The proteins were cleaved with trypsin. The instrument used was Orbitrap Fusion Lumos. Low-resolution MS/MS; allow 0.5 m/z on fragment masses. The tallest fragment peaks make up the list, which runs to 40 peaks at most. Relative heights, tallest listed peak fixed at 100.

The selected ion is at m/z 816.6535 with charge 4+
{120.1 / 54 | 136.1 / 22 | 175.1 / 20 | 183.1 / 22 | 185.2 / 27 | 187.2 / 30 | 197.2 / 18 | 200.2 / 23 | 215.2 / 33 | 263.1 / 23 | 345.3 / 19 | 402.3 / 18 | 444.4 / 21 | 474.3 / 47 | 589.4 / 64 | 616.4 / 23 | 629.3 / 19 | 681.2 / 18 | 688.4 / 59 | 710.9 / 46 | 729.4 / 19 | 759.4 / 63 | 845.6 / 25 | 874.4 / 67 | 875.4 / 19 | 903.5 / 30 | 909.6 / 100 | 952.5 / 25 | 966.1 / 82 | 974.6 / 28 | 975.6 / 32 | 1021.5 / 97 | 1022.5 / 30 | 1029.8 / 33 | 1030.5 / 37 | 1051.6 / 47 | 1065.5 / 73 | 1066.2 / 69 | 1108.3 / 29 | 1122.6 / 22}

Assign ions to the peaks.
175.1  y_1
345.3  y_3
474.3  y_4
589.4  y_5
688.4  y_6
759.4  y_7
874.4  y_8
1021.5  y_9
629.3  b_5
444.4  b_7(2+)
909.6  b_15(2+)
966.1  b_16(2+)
1065.5  b_18(2+)
710.9  b_18(3+)
215.2  y_2-NH3
845.6  y_15(2+) or b_14(2+)
1030.5  b_17(2+) or b_27(3+)
120.1  imm. F
136.1  imm. Y
875.4  y_8 13C
1022.5  y_9 13C

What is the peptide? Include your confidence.
YRPIVEEADDTERDQLQAIFDAVDELGR
Estimated confidence: 99%

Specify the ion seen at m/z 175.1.
Assignment for m/z 175.1: y_1, i.e. the last residue (R), charge 1+.

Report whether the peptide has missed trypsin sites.
1 missed, following R13.

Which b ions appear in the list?
b5, b7, b15, b16 and b18.